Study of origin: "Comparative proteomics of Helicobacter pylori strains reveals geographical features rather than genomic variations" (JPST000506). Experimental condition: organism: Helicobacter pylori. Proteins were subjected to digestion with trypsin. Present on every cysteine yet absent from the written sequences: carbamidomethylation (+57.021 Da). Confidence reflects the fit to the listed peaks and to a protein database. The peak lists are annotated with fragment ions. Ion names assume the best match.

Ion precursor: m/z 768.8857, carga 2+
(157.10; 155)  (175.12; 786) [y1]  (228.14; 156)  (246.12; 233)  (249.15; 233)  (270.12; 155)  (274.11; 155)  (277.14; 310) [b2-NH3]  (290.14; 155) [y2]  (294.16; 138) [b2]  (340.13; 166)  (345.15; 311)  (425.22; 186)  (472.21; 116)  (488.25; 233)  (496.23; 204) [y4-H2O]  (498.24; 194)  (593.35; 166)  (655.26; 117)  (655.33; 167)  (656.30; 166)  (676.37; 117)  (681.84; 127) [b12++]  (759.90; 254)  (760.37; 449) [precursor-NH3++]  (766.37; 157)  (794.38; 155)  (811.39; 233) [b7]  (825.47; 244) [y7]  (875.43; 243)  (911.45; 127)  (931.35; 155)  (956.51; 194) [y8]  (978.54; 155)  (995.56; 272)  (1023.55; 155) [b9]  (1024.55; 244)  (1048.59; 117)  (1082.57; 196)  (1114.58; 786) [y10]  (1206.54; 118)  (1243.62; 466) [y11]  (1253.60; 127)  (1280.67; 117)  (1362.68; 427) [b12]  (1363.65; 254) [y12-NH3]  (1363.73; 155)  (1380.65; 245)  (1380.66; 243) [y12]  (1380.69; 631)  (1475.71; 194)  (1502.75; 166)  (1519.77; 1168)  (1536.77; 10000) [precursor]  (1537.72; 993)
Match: RHEGTMVVISHDR (0.99)
PTMs: none
Formula: C63H105N23O20S
Precursor mass error: -3.8 ppm
Explained intensity: 63%